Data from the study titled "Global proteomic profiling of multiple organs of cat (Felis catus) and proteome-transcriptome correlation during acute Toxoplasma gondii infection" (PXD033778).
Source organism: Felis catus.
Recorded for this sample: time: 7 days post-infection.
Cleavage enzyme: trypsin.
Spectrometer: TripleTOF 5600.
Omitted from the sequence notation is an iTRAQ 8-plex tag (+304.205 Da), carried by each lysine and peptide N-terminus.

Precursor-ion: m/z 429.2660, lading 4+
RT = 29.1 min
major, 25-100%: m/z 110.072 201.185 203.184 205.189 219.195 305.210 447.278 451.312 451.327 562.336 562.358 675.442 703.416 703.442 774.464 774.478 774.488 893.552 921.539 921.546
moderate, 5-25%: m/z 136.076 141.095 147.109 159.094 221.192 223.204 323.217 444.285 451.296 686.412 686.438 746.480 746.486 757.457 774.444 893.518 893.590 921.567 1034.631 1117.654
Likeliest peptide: RLEAFLTQK - 99%
Modifications: only the fixed ones | Chemical formula: C64[13C]14H132N20[15N]2O20 | Matched intensity: 36% | Bond coverage: 4 of 8 | Neutral mass: 1713.035 Da | Order not shown by the fragments: R1-E3, T7-K9
Interpreted peaks:
703.442: b3
921.546: b5
305.210: cleaved tag
774.478: b4
675.442: a3
893.552: a5
746.480: a4
1034.631: b6
686.412: b3-NH3
757.457: b4-NH3